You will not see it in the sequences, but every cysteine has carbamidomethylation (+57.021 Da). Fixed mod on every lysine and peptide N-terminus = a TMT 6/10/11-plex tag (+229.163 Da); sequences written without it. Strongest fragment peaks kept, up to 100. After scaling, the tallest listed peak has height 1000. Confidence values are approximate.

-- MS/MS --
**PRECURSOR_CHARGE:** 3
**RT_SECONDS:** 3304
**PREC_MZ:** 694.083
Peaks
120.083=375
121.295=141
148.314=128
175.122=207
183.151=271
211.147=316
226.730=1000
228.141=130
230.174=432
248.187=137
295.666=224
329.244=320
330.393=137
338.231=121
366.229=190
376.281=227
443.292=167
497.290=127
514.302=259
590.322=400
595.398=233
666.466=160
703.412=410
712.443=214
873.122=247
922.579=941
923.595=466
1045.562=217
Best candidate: VNM[Oxidation]ILDNLPLVVPIER
P(correct): 99%
Close rivals: n/a
Modified residues: oxidation on M3
Chemical formula: C91[13C]4H163N22[15N]O26S
Calculated mass: 2079.1965 Da
Explained intensity: 51%
Order taken from the database: L5-N7, P9-L10, P13-E15
Assignments: [(922.579, "y8"), (923.595, "y8 iso1"), (230.174, "whole tag"), (703.412, "b4"), (590.322, "b3"), (329.244, "b1"), (514.302, "y4"), (1045.562, "b7"), (712.443, "y6"), (175.122, "y1"), (443.292, "b2"), (497.290, "y4-NH3")]

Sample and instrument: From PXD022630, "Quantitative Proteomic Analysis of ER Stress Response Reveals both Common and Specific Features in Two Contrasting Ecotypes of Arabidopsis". Organism(s): Arabidopsis thaliana. The digesting enzyme was trypsin. MS2 spectra: HCD, acquired on Q Exactive.